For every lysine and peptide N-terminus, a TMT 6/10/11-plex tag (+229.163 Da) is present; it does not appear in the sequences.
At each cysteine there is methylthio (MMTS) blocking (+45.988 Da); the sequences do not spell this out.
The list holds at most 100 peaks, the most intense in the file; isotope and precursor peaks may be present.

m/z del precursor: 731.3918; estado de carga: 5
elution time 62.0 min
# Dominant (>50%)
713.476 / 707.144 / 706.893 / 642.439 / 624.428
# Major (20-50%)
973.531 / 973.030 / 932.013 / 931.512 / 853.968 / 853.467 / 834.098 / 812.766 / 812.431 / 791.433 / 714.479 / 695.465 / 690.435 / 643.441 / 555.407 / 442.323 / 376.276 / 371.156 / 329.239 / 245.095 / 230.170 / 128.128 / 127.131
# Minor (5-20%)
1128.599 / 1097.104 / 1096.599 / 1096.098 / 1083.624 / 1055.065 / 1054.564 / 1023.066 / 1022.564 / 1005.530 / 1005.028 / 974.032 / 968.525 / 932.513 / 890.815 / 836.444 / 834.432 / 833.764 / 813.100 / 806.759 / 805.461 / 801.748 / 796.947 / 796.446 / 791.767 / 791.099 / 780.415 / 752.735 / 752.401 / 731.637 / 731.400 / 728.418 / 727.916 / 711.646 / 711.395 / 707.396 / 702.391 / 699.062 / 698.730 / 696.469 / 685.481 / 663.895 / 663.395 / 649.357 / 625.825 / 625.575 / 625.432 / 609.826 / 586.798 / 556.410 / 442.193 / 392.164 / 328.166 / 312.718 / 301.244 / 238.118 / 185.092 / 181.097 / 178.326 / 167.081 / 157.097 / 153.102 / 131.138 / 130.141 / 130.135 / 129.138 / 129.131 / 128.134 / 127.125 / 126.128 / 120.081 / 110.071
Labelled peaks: 376.276 [y1], 690.435 [y4], 805.461 [y5], 968.525 [y6], 663.395 [y7^2+], 727.916 [y8^2+], 796.446 [y9^2+], 853.467 [y10^2+], 931.512 [y12^2+], 1005.028 [y13^2+], 1054.564 [y14^2+], 752.401 [y15^3+], 833.764 [y17^3+], 329.239 [b1], 442.323 [b2], 555.407 [b3], 642.439 [b4], 713.476 [b5], 1083.624 [b9], 973.030 [y13-64^2+], 1022.564 [y14-64^2+], 624.428 [b4-18], 695.465 [b5-18], 301.244 [a1], 685.481 [a5], 157.097 [GV internal], 167.081 [PS-18 internal], 185.092 [PS internal], 245.095 [PM[Oxidation] internal], 371.156 [PSAD internal], 392.164 [PM[Oxidation]F internal], 442.193 [PSADA internal], 110.071 [imm(H)], 120.081 [imm(F)], 230.170 [whole tag], 126.128 [reporter], 127.125 [reporter], 127.131 [reporter], 128.128 [reporter], 128.134 [reporter], 129.131 [reporter], 129.138 [reporter], 130.135 [reporter], 130.141 [reporter], 131.138 [reporter], 556.410 [b3 isotope], 625.432 [b4-18 isotope], 643.441 [b4 isotope], 663.895 [y7^2+ isotope], 696.469 [b5-18 isotope], 714.479 [b5 isotope], 728.418 [y8^2+ isotope], 752.735 [y15^3+ isotope], 796.947 [y9^2+ isotope], 834.098 [y17^3+ isotope], 834.432 [y17^3+ 2nd isotope], 853.968 [y10^2+ isotope], 932.013 [y12^2+ isotope], 932.513 [y12^2+ 2nd isotope], 973.531 [y13-64^2+ isotope], 974.032 [y13-64^2+ 2nd isotope], 1005.530 [y13^2+ isotope], 1023.066 [y14-64^2+ isotope], 1055.065 [y14^2+ isotope]
Peptide matches:
- VIISAPSADAPM[Oxidation]FVM[Oxidation]GVNHEKYDNSLK - very high
Formula: C154[13C]12H265N36[15N]3O48S2; Theoretical neutral mass: 3651.9249 Da; Error: -0.6 ppm; Backbone bonds with an ion: 19 of 26; Order taken from the database: P6-D9, P11-M12, G16-V17, N24-L26

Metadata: Source species: Mus musculus. The sample: strain: C57BL/6J; material: quadriceps muscle; extract: TiO2 phosphopeptide enrichment (acetyl-lysine flow-through); sex: female; mixed groups: young, aged, aged + Corylin, pooled reference. The proteins had been digested by trypsin. The spectra were recorded on Orbitrap Fusion Lumos.